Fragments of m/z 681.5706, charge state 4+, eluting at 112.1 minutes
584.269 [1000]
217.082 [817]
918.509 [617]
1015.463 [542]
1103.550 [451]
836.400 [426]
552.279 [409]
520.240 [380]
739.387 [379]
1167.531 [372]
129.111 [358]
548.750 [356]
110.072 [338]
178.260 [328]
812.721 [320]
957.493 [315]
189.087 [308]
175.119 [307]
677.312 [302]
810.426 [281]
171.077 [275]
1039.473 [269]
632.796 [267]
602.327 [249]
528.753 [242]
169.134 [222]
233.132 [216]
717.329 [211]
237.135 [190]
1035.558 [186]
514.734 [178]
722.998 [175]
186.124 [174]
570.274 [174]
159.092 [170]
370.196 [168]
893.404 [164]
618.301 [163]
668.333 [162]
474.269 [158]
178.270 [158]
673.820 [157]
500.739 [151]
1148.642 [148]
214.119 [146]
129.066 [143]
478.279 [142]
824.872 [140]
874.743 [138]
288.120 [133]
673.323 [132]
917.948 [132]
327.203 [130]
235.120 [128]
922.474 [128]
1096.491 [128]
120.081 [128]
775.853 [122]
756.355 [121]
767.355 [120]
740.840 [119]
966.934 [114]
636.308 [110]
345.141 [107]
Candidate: TDAGLVHPFHDFDNEAFAHQAVER (confident, 99%)
Elemental formula: C121H171N35O38 | Calculated monoisotopic mass: 2722.2524 Da | Precursor error: +0.3 ppm | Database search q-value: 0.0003 | Protein: Probable transcriptional regulator protein, LacI family (RHE_CH02462, Q2K7E7) | Neutral mass: 2722.253 Da
What each peak is: 217.082 b2 | 1015.463 y17^2 | 836.400 y22^3 | 739.387 y6 | 110.072 immonium H | 812.721 y21^3 | 957.493 y8 | 189.087 a2 | 175.119 y1 | 677.312 y17^3 | 810.426 y7 | 602.327 y5 | 237.135 VH internal | 722.998 y18^3 | 370.196 y6^2 | 893.404 y15^2 | 474.269 y4 | 129.066 AG internal | 824.872 y14^2 | 874.743 y23^3 | 288.120 b3 | 235.120 HP internal | 120.081 immonium F | 767.355 y13^2 | 966.934 y16^2 | 636.308 y11^2 | 345.141 b4

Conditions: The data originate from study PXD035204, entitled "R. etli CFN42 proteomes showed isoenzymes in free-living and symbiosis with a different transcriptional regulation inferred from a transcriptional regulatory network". The sample originates from Rhizobium etli CFN 42. Sample details: strain: CFN42; material: free-living cells; setting: free-living culture; time: 6 h growth; medium: minimal medium with ammonium chloride and succinate. Protein cleavage by trypsin. Mass spectrometer LTQ, fragmentation HCD.